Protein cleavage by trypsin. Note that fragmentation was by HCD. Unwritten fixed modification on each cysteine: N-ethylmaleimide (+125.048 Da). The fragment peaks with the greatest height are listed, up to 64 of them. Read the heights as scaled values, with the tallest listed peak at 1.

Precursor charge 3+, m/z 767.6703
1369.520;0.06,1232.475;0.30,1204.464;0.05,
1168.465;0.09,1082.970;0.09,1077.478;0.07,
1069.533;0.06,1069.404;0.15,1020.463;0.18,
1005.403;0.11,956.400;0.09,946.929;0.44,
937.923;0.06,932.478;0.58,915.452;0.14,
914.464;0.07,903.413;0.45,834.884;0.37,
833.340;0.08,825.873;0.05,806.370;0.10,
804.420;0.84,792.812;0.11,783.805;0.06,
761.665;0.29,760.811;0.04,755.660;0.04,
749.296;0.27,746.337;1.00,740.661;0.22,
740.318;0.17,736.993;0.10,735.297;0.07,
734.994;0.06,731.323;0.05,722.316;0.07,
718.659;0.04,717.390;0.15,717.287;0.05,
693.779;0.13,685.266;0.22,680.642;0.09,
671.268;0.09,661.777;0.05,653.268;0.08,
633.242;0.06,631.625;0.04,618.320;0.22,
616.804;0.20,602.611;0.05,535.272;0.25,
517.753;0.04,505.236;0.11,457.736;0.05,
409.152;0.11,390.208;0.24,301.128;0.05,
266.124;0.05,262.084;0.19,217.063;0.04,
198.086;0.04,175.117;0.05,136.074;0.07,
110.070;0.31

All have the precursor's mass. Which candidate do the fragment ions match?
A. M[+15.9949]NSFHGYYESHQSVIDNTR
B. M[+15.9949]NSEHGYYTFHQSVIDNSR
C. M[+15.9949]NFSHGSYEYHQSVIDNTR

C
b and y ion matches: 22 for A, 4 for B and 26 for C.

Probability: 99%
Peak assignments: 175.117 y1+ | 390.208 y3+ | 505.236 y4+ | 618.320 y5+ | 717.390 y6+ | 804.420 y7+ | 932.478 y8+ | 1069.533 y9+ | 535.272 y9++ | 616.804 y10++ | 806.370 y13++ | 834.884 y14++ | 903.413 y15++ | 946.929 y16++ | 631.625 y16+++ | 1020.463 y17++ | 680.642 y17+++ | 1077.478 y18++ | 718.659 y18+++ | 262.084 b2+ | 409.152 b3+ | 633.242 b5+ | 1069.404 b9+ | 1232.475 b10+ | 1369.520 b11+ | 685.266 b11++ | 749.296 b12++ | 792.812 b13++ | 956.400 b16++ | 914.464 y8-H2O+ | 915.452 y8-NH3+ | 457.736 y8-H2O++ | 825.873 y14-H2O++ | 937.923 y16-H2O++ | 198.086 b2-CH4SO+ | 1005.403 b9-CH4SO+ | 1168.465 b10-CH4SO+ | 783.805 b13-H2O++ | 833.340 b14-H2O++ | 1204.464 a10+ | 746.337 p-CH4SO+++ | 761.665 p-H2O+++ | 266.124 internal-HQ | 301.128 internal-YH | 110.070 H immonium | 136.074 Y immonium